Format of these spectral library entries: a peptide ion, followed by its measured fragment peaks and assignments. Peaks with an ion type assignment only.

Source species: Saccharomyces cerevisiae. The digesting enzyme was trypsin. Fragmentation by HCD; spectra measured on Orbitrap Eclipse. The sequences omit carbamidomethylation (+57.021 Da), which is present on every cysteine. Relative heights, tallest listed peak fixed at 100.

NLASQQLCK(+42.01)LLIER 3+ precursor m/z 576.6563
pk 175.120 70 y1
pk 200.140 80 a2
pk 228.135 53 b2
pk 304.163 32 y2
pk 417.247 57 y3
pk 530.331 100 y4
pk 643.415 87 y5
pk 813.521 47 y6
pk 973.551 91 y7
pk 1086.635 30 y8
Match confidence: 0.99

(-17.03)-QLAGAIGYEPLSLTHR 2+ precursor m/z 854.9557
pk 175.119 21 y1
pk 225.124 9 b2
pk 242.150 64 int(LAG)
pk 296.161 22 b3
pk 313.188 66 int(LAGA)
pk 353.183 73 b4
pk 396.225 19 a5
pk 424.220 64 b5
pk 537.305 10 b6
pk 594.326 12 b7
pk 823.480 72 y7
pk 952.522 27 y8
pk 1172.607 100 y10
pk 1397.724 37 b14
Match confidence: 0.99

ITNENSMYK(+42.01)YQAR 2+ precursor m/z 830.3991
pk 175.119 17 y1
pk 187.144 18 a2
pk 197.129 10 b2-H2O
pk 215.140 13 b2
pk 216.099 21 int(TN)
pk 226.083 10 int(NE-H2O)
pk 244.093 23 int(NE)
pk 246.156 19 y2
pk 311.172 15 b3-H2O
pk 329.183 8 b3
pk 345.141 16 int(TNE)
pk 358.136 10 int(NEN)
pk 374.216 29 y3
pk 430.231 4 a4
pk 445.168 4 int(NENS)
pk 458.226 7 b4
pk 459.184 5 int(TNEN)
pk 537.279 66 y4
pk 707.385 67 y5
pk 870.448 100 y6
pk 1001.490 62 y7
pk 1088.521 79 y8
pk 1185.541 16 y9-NH3
pk 1202.565 89 y9
pk 1313.599 6 y10-H2O
pk 1314.589 15 y10-NH3
pk 1331.610 40 y10
pk 1428.630 12 y11-NH3
pk 1445.655 42 y11
pk 1529.681 9 y12-NH3
pk 1546.702 15 y12
Match confidence: 0.99